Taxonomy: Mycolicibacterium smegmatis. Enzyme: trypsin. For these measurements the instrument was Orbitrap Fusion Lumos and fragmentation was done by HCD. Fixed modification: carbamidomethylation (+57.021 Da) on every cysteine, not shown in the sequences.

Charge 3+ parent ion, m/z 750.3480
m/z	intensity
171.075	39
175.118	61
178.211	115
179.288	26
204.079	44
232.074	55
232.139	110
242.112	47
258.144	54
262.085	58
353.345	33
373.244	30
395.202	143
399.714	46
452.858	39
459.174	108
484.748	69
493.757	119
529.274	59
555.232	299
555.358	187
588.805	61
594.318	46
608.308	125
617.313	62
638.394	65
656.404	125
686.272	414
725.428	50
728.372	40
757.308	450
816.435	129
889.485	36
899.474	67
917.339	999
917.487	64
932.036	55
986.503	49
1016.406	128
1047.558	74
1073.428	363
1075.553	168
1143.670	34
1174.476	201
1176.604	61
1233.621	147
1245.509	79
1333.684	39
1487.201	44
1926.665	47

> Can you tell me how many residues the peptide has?
The peptide is 20 residues long.

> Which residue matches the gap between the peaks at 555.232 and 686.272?
They sit 131.040 apart, and that matches methionine (M) (residue mass 131.040).

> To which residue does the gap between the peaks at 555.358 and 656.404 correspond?
The distance between the peaks is 101.046, which fits the residue mass of threonine (T), 101.048.

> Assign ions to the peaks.
y1 +R (175.118), y2 +G (232.139), y3 +Y (395.202), y4 +C (555.232), y5 +M (686.272), y6 +A (757.308), y7 +C (917.339), y7^2 (459.174), y8 +V (1016.406), y9 +G (1073.428), y10 +T (1174.476), y11 +A (1245.509), b5 (555.358), b6 +T (656.404), b7 +C (816.435), b8 +T (917.487), b10 +SA (1075.553), b11 +T (1176.604), b11^2 (588.805), b12 +G (1233.621), b12^2 (617.313), b6-H2O (638.394), b7-H2O^2 (399.714), b8-H2O (899.474), b9-H2O (986.503), b9-H2O^2 (493.757), b10-H2O^2 (529.274), b12-H2O^2 (608.308), a8 (889.485), a10 (1047.558), CA-CO internal (204.079), CA internal (232.074), TGV internal (258.144), TC internal (262.085)

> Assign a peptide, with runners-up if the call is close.
VRSVLTCTSATGVCAMCYGR (very strong, 98%)